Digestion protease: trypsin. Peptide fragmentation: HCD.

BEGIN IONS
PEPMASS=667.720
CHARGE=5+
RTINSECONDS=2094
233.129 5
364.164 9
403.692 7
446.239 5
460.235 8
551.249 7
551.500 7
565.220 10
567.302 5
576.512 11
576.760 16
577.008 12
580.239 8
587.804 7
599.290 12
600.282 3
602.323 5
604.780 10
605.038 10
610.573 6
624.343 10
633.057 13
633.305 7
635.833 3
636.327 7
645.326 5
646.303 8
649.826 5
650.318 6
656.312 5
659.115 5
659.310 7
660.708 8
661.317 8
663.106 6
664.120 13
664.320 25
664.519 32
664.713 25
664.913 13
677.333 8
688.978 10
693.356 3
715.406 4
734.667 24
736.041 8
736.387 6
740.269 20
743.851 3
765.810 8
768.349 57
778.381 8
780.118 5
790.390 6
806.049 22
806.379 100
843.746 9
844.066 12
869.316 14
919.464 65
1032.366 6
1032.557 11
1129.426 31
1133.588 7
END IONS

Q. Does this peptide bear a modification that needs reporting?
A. Yes, list carbamidomethylation on C23 and carbamidomethylation on C26.

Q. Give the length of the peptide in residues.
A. Residues: 28.

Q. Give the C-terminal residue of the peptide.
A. The residue is lysine (K).

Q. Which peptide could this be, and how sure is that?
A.
#1 AFRQSSELITHQRIHSGEKPYEC[Carbamidomethyl]SEC[Carbamidomethyl]GK (near certain, 99%)

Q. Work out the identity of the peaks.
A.
ion	m/z
y3	364.16
b7^2	403.69
b8^2	460.24
y9^2	565.22
b10^2	567.30
y5	580.24
b15^3	602.32
b11^2	635.83
y16^3	646.30
precursor-18^5	664.12
precursor-17^5	664.32
precursor-17^5+i	664.52
b6	677.33
y17^3	688.98
b18^3	693.36
y18^3	734.67
b19^3	736.04
y6	740.27
y13^2	765.81
y19^3	768.35
a7	778.38
y20^3	806.05
b7	806.38
y21^3	843.75
y7	869.32
b8	919.46
y8	1032.37
b9	1032.56
y9	1129.43
b10	1133.59

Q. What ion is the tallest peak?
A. The ion observed at m/z 806.379 is b7. It represents the first 7 residues (AFRQSSE), charge 1+.

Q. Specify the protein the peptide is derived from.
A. Zinc finger protein 397 (ZNF397, Q8NF99), residues 433 to 460.